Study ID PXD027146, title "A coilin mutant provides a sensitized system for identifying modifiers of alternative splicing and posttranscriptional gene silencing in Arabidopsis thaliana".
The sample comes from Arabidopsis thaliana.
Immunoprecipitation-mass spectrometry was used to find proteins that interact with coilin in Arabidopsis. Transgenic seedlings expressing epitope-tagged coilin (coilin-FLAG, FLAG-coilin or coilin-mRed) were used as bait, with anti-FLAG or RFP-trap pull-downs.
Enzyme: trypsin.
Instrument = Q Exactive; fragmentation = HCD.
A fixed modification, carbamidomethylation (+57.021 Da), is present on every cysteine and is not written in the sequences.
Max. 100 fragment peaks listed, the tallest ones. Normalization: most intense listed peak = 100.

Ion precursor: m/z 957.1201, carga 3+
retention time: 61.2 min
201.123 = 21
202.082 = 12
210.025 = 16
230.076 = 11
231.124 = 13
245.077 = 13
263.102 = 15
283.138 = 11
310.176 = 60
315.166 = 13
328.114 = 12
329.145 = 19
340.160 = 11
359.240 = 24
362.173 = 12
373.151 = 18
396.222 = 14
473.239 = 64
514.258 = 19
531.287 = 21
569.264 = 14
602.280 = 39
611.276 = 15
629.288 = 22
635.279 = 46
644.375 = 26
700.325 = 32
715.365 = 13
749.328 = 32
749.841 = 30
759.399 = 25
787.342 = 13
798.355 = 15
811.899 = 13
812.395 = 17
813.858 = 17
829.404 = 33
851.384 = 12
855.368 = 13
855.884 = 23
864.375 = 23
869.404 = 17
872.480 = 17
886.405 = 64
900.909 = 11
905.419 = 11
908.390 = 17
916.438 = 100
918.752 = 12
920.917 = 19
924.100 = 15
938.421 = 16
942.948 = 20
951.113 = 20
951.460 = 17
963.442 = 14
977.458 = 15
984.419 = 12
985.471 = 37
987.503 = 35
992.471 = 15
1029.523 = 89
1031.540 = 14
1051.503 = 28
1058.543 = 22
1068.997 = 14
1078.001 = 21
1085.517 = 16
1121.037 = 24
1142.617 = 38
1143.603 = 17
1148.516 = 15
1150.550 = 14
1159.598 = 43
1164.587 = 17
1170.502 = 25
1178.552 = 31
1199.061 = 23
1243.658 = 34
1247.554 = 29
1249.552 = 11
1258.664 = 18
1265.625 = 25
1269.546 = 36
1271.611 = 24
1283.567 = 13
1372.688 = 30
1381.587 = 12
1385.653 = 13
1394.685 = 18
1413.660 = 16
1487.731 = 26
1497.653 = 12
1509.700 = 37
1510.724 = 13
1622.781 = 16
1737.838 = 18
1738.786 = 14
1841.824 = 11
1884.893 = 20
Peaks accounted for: 310.18 [y(2)], 473.24 [y(3)], 602.28 [y(4)], 715.37 [y(5)], 829.40 [y(6)], 916.44 [y(7)], 1029.52 [y(8)], 1142.62 [y(9)], 1243.66 [y(10)], 1372.69 [y(11)], 1509.70 [y(12)], 1622.78 [y(13)], 811.90 [y(13)(2+)], 1737.84 [y(14)], 869.40 [y(14)(2+)], 1884.89 [y(15)], 942.95 [y(15)(2+)], 992.47 [y(16)(2+)], 1085.52 [y(17)(2+)], 1121.04 [y(18)(2+)], 1178.55 [y(19)(2+)], 1385.65 [y(24)(2+)], 924.10 [y(24)(3+)], 329.15 [b(4)], 514.26 [b(6)], 629.29 [b(7)], 700.33 [b(8)], 886.41 [b(9)], 985.47 [b(10)], 1247.55 [b(12)], 1497.65 [b(14)], 749.33 [b(14)(2+)], 813.86 [b(15)(2+)], 864.38 [b(16)(2+)], 920.92 [b(17)(2+)], 977.46 [b(18)(2+)], 1078.00 [b(20)(2+)], 1199.06 [b(22)(2+)], 812.40 [y(6)-NH3], 611.28 [b(7)-H2O], 855.37 [b(16)-H2O(2+)], 1069.00 [b(20)-H2O(2+)], 1271.61 [b(23)-H2O(2+)], 951.11 [p-H2O(3+)], 951.46 [p-NH3(3+)], 201.12 [internal-LS], 202.08 [internal-SN], 230.08 [internal-GGD], 263.10 [internal-FD], 315.17 [internal-KDA], 362.17 [internal-VFD], 373.15 [internal-DAW]
First choice: VGGDGKDAWVFDIDETLLSNIEYYK with a sodium ion in place of a proton (+21.982 Da); the site is not settled - 0.90